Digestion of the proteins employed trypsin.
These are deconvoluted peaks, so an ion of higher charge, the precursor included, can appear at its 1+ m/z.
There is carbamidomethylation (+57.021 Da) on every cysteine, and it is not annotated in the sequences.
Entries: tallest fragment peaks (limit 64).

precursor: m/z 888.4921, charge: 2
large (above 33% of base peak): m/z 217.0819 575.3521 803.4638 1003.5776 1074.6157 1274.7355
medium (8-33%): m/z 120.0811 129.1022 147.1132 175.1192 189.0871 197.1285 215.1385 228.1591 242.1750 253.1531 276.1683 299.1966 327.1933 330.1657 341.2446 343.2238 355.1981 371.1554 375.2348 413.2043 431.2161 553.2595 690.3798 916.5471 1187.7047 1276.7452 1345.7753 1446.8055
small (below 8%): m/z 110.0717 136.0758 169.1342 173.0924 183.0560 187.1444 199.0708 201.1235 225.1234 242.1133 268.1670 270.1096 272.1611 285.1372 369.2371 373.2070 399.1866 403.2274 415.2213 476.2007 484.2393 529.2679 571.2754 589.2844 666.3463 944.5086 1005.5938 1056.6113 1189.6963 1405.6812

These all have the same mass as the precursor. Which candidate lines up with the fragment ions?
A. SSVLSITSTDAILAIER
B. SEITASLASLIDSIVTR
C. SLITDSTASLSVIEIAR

B fits best. Matching the b and y ions to the spectrum gives 1 for A, 17 for B and 2 for C.

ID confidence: almost certain, 99%
Annotation:
y_1 +R	175.1192
y_2 +T	276.1683
y_3 +V	375.2348
y_5 +SI	575.3521
y_6 +D	690.3798
y_7 +I	803.4638
y_8 +L	916.5471
y_9 +S	1003.5776
y_10 +A	1074.6157
y_11 +L	1187.7047
y_12 +S	1274.7355
y_13 +A	1345.7753
y_14 +T	1446.8055
b_2 +SE	217.0819
b_3 +I	330.1657
b_4 +T	431.2161
b_6 +AS	589.2844
y_10-H2O	1056.6113
b_2-H2O	199.0708
b_4-H2O	413.2043
b_5-H2O	484.2393
b_6-H2O	571.2754
a_2	189.0871
TA internal	173.0924
IT-CO internal	187.1444
IT-H2O internal	197.1285
SL internal	201.1235
IT internal	215.1385
ASL internal	272.1611
ITAS internal	373.2070
EITA internal	415.2213